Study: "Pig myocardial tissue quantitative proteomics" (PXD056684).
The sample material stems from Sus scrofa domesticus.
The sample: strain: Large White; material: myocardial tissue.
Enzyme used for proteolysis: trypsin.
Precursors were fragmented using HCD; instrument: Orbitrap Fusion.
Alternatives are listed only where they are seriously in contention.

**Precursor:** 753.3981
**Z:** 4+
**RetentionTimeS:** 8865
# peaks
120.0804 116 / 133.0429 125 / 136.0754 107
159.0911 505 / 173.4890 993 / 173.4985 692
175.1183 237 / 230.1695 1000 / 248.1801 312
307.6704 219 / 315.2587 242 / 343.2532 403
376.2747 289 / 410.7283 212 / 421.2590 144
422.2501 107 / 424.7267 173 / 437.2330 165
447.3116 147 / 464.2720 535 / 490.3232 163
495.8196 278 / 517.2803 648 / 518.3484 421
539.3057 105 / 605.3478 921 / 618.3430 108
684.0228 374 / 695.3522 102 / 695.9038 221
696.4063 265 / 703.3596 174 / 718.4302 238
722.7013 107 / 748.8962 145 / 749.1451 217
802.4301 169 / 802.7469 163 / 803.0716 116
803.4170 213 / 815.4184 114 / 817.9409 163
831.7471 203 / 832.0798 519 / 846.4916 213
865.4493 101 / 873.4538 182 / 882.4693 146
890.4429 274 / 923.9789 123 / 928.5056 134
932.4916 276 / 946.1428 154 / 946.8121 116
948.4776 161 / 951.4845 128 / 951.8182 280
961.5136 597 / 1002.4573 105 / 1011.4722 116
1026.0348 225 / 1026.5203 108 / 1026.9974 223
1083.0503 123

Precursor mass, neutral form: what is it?
3009.563 Da [(m/z − 1.00728) × 4].

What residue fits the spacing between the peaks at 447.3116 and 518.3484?
The residue mass of alanine (A) is 71.0371, which matches the gap of 71.0368.

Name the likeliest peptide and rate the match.
[+229.1629]-IFDLQDWTQEDERDK[+229.1629]DAAK[+229.1629] (0.99)

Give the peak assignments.
120.0804 imm F
159.0911 imm W
230.1695 intact tag
315.2587 a1
343.2532 b1
376.2747 y1
421.2590 y7^3
447.3116 y2
464.2720 y8^3
490.3232 b2
495.8196 y5^2
518.3484 y3
605.3478 b3
684.0228 y13^3
695.9038 y8^2
696.4063 y8^2 isotope
718.4302 b4
748.8962 precursor-H2O^4
749.1451 precursor-NH3^4
802.7469 y16^3
817.9409 y10^2
831.7471 b16^3
832.0798 b16^3 isotope
846.4916 b5
873.4538 y11-NH3^2
923.9789 y12-NH3^2
932.4916 y12^2
961.5136 b6
1002.4573 b14-NH3^2
1083.0503 y14^2

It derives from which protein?
Succinate--CoA ligase [ADP-forming] subunit beta, mitochondrial (SUCLA2, O97580), residues 250 to 268.

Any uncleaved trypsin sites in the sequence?
Number missed: 2, directly after R13 and K15.